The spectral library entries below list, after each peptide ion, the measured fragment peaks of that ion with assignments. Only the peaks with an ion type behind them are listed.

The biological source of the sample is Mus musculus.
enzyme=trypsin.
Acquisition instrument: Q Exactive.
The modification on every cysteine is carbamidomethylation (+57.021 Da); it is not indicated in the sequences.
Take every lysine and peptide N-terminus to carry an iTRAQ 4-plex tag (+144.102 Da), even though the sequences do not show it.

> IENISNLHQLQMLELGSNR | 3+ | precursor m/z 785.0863
	110.071 / 1000 = Imm-H
	145.109 / 199 = intact tag
	158.092 / 69 = y1-17
	175.119 / 317 = y1
	230.198 / 65 = a1
	242.150 / 91 = int QL
	243.134 / 78 = int LE
	258.193 / 124 = b1
	266.125 / 183 = int HQ
	272.135 / 96 = y2-17
	373.192 / 78 = int LQM
	379.208 / 63 = int LHQ
	387.236 / 96 = b2
	433.215 / 164 = y4
	501.280 / 470 = b3
	529.272 / 76 = y5-17
	533.294 / 217 = b8^2
	546.300 / 377 = y5
	586.370 / 137 = a4
	597.324 / 285 = b9^2
	614.363 / 414 = b4
	653.866 / 88 = b10^2
	675.343 / 231 = y6
	683.386 / 193 = b5-18
	701.397 / 203 = b5
	717.896 / 103 = b11^2
	787.444 / 90 = a6
	788.428 / 280 = y7
	797.429 / 251 = b6-18
	815.439 / 674 = b6
	900.528 / 70 = a7
	919.468 / 354 = y8
	928.524 / 579 = b7
	1029.515 / 95 = y9-18
	1030.505 / 159 = y9-17
	1047.526 / 399 = y9
	1160.610 / 529 = y10
	1271.646 / 155 = y11-17
	1288.669 / 285 = y11
	1425.729 / 120 = y12
Match probability: 99%

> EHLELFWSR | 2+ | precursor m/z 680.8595
	110.071 / 600 = Imm-H
	120.081 / 296 = Imm-F
	145.108 / 805 = intact tag
	158.092 / 219 = y1-17
	159.092 / 494 = Imm-W
	175.119 / 1000 = y1
	223.155 / 295 = int HL-28
	243.134 / 285 = int LE
	245.124 / 270 = y2-17
	246.157 / 405 = a1
	251.150 / 276 = int HL
	262.151 / 294 = y2
	274.152 / 428 = b1
	356.218 / 123 = int LEL
	362.181 / 196 = int HLE-18
	380.192 / 227 = int HLE
	383.216 / 144 = a2
	411.210 / 453 = b2
	431.204 / 204 = y3-17
	448.230 / 185 = y3
	524.296 / 187 = b3
	577.294 / 235 = y4-18
	595.297 / 269 = y4
	653.339 / 420 = b4
	708.383 / 660 = y5
	766.422 / 235 = b5
	819.416 / 160 = y6-18
	837.425 / 902 = y6
	950.510 / 921 = y7
	1087.568 / 805 = y8
Match probability: 99%

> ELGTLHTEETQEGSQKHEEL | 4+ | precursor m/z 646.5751
	101.071 / 65 = Imm-Q
	102.055 / 75 = Imm-E
	110.071 / 1000 = Imm-H
	132.102 / 51 = y1
	145.109 / 240 = intact tag
	203.103 / 89 = int TE-28
	213.087 / 83 = int TE-18
	230.113 / 83 = int TQ
	231.097 / 197 = int TE
	239.114 / 102 = int HT
	241.082 / 90 = int EE-18
	243.134 / 82 = y2-18
	246.157 / 161 = a1
	259.092 / 66 = int EE
	267.109 / 118 = int HE
	274.152 / 197 = b1
	342.129 / 56 = int TEE-18
	360.140 / 56 = int TEE
	387.235 / 85 = b2
	398.227 / 163 = b6^2
	439.746 / 101 = b7-18^2
	444.258 / 137 = b3
	448.752 / 94 = b7^2
	504.266 / 92 = b8-18^2
	513.273 / 106 = b8^2
	517.313 / 75 = a4
	527.247 / 83 = y4
	527.294 / 480 = b4-18
	545.307 / 364 = b4
	568.789 / 96 = b9-18^2
	577.794 / 141 = b9^2
	619.314 / 164 = b10-18^2
	628.317 / 53 = b10^2
	630.397 / 76 = a5
	640.380 / 190 = b5-18
	658.390 / 298 = b5
	683.340 / 55 = b11-18^2
	686.351 / 51 = b16^3
	799.444 / 82 = y5
	1071.557 / 93 = y8
Match probability: 99%

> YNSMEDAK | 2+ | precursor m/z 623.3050
	104.053 / 25 = Imm-M
	136.076 / 48 = Imm-Y
	145.108 / 316 = intact tag
	202.082 / 21 = int NS
	280.177 / 68 = a1
	291.214 / 472 = y1
	308.172 / 134 = b1
	362.252 / 1000 = y2
	404.189 / 37 = y6-17^2
	422.216 / 69 = b2
	463.150 / 21 = int SMED
	477.278 / 186 = y3
	481.252 / 68 = a3
	491.238 / 140 = b3-18
	509.247 / 102 = b3
	588.313 / 43 = y4-18
	606.324 / 157 = y4
	612.294 / 43 = a4
	614.299 / 24 = prec-18^2
	640.291 / 50 = b4
	737.363 / 103 = y5
	769.335 / 45 = b5
	806.378 / 25 = y6-18
	824.393 / 148 = y6
	884.357 / 135 = b6
	920.423 / 26 = y7-18
	921.409 / 45 = y7-17
	938.436 / 170 = y7
	955.398 / 20 = b7
Match probability: 99%

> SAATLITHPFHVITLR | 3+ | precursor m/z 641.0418
	110.071 / 974 = Imm-H
	120.081 / 69 = Imm-F
	145.109 / 70 = intact tag
	158.092 / 46 = y1-17
	175.119 / 276 = y1
	187.144 / 45 = int TL-28
	209.140 / 78 = int HV-28
	211.119 / 56 = int TH-28
	215.139 / 60 = int TL
	232.141 / 68 = b1
	235.119 / 53 = int HP
	237.135 / 74 = int HV
	239.114 / 65 = int TH
	285.135 / 68 = int FH
	288.203 / 43 = y2
	303.179 / 71 = b2
	346.221 / 42 = a3
	369.734 / 231 = y6^2
	374.216 / 228 = b3
	382.187 / 183 = int HPF
	384.203 / 51 = int FHV
	389.250 / 76 = y3
	443.269 / 51 = y7^2
	457.253 / 422 = b4-18
	470.272 / 54 = b8^2
	475.264 / 417 = b4
	481.256 / 129 = int PFHV
	491.795 / 100 = y8^2
	502.335 / 267 = y4
	551.321 / 48 = y9-18^2
	570.337 / 369 = b5-18
	588.348 / 568 = b5
	594.342 / 62 = int PFHVI
	601.403 / 341 = y5
	660.863 / 45 = b11^2
	701.433 / 255 = b6
	738.463 / 368 = y6
	784.470 / 273 = b7-18
	802.480 / 112 = b7
	885.531 / 207 = y7
	965.563 / 48 = y8-17
	982.583 / 1000 = y8
	1119.645 / 99 = y9
	1220.690 / 111 = y10
Match probability: 99%